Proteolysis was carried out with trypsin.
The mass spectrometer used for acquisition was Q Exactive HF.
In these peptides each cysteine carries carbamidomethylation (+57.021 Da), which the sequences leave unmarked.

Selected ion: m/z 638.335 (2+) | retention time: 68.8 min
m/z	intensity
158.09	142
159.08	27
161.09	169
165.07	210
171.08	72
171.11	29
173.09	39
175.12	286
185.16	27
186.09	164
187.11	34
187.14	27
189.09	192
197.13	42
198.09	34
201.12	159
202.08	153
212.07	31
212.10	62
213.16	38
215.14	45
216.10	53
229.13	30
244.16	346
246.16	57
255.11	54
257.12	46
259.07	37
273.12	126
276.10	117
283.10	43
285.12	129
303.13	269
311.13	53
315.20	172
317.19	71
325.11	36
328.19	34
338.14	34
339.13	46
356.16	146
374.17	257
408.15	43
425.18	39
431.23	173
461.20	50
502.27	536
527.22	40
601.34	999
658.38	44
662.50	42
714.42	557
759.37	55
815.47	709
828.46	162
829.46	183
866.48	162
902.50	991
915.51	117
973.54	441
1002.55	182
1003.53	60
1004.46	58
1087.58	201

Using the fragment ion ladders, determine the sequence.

For precursor m/z 638.335 and charge 2+: neutral mass 1274.655 Da.

y series, C-terminal residue first, counted from water plus a proton (19.018):
y1 175.12: +156.10 = R
y2 246.16: +71.04 = A
y3 317.19: +71.03 = A
y4 431.23: +114.04 = N
y5 502.27: +71.04 = A
y6 601.34: +99.07 = V
y7 714.42: +113.08 = L/I
y8 815.47: +101.05 = T
y9 902.50: +87.03 = S
y10 973.54: +71.04 = A
y11 1087.58: +114.04 = N
Step from the final y ion to the whole peptide (MH+): 188.08 = a gap that fits S + T (order open)

b ladder (N-terminus first), start = proton (1.007):
b2 189.09: +188.08 = a gap that fits S + T (order open)
b3 303.13: +114.04 = N
b4 374.17: +71.04 = A
b5 461.20: +87.03 = S

Reading, N- to C-terminus: <gap 188.08>NASTLVANAAR (unresolved stretches are given as masses). I and L are not distinguished.

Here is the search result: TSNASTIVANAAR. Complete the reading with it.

188.08: TS, 188.080 by calculation
Peptide mass: 1274.658 Da (calculated).

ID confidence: 99%
Fragment matches: 601.34 [y6], 902.50 [y9], 815.47 [y8], 714.42 [y7], 502.27 [y5], 973.54 [y10], 175.12 [y1], 303.13 [b3], 374.17 [b4], 1087.58 [y11], 189.09 [b2], 431.23 [y4], 161.09 [a2], 186.09 [int NA], 202.08 [int SN], 356.16 [b4-H2O], 158.09 [y1-NH3], 285.12 [b3-H2O], 273.12 [int SNA], 171.08 [b2-H2O], 317.19 [y3], 246.16 [y2], 255.11 [int SNA-H2O], 461.20 [b5], 257.12 [int ANA], 215.14 [int TI], 197.13 [int TI-H2O], 213.16 [int IV], 229.13 [y2-NH3], 171.11 [int VA], 159.08 [int AS], 187.14 [int TI-CO], 185.16 [int IV-CO]